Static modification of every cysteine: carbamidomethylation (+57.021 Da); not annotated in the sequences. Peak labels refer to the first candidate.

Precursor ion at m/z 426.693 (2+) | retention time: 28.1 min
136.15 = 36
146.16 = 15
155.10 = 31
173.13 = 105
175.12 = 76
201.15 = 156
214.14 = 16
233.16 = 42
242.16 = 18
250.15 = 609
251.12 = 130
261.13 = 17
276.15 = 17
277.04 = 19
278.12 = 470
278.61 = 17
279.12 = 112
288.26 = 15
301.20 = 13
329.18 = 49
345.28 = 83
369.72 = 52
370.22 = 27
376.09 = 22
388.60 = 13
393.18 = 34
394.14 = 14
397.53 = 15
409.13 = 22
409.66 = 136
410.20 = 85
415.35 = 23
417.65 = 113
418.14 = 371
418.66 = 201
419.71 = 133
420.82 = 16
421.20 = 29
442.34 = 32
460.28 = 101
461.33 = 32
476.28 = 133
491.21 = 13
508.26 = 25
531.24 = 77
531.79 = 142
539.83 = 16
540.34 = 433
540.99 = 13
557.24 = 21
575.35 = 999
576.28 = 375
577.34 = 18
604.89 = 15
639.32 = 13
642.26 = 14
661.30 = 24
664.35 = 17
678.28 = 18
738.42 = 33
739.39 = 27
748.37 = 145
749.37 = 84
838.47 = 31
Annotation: imm Y 136.15, y1 175.12, a2 250.15, b2 278.12, y3 345.28, y6^2+ 369.72, b3-NH3 376.09, b3 393.18, precursor-H2O^2+ 418.14, y4-H2O 442.34, y4 460.28, y4 M+1 461.33, b4 508.26, y5-H2O 557.24, y5 575.35, y5 M+1 576.28, b6-NH3 661.30, y6 738.42
Best hit: NYDDGIR, almost certain
Modifications: none
Formula: C35H53N11O14
Intensity explained: 55%
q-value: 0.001
Protein match: Uncharacterized protein (AB1Y20_019981, A0AB34JTT7)
Location: 299-305
Species: Prymnesium parvum
Precursor neutral mass: 851.371 Da
Residues whose order the peaks leave open: G5-I6

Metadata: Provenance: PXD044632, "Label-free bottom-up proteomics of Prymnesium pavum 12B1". Derived from Prymnesium parvum. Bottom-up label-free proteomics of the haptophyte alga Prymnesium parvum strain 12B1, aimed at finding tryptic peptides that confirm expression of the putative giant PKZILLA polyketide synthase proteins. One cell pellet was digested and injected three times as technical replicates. Experimental condition: strain: 12B1; material: lyophilized cell pellet; extract: tryptic peptides (urea/SDS lysate). Digested with trypsin. For these measurements the instrument was Orbitrap Fusion and fragmentation was done by CID. Fragment m/z values are accurate only to about 0.5.